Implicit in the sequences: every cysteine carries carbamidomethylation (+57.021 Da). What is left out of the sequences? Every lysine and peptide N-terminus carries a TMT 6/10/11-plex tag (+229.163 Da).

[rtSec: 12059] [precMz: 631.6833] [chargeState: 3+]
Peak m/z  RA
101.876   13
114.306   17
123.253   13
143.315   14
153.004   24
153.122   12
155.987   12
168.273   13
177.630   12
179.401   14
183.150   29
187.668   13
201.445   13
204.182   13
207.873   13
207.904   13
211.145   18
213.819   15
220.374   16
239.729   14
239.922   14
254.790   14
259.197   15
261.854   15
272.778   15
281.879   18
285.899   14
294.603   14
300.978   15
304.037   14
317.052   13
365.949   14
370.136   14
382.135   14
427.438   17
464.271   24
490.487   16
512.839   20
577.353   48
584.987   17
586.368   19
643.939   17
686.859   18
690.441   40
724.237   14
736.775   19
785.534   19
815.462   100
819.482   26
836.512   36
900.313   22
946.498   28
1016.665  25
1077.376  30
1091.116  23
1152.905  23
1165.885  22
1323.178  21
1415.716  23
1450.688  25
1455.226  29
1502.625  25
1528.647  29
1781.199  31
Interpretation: FSLLEQMPLIETSR [0.90]
Modifications: only the fixed ones
Theoretical neutral mass: 1892.0280 Da
Precursor mass error: +0.0 ppm
Share of listed intensity explained: 20%
Backbone bonds with an ion: 6 of 13
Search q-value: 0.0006
From protein: AP-1 complex subunit gamma (MGAL_10B047065, A0A8B6BJ79)
Annotation: b2 (464.271) | b3 (577.353) | b4 (690.441) | y7 (815.462) | b5 (819.482) | y8 (946.498)

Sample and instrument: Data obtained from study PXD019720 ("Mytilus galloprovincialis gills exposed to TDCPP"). The origin of the sample is Mytilus galloprovincialis. Recorded for this sample: run type: fraction series; material: gills; mixed conditions: control, solvent control (acetone) and TDCPP 10 µg/L at 7 and 28 days; extract: high pH reversed-phase peptide fraction; fraction: fraction 7. Digestion protease: trypsin. The measurements were made on LTQ Orbitrap Elite.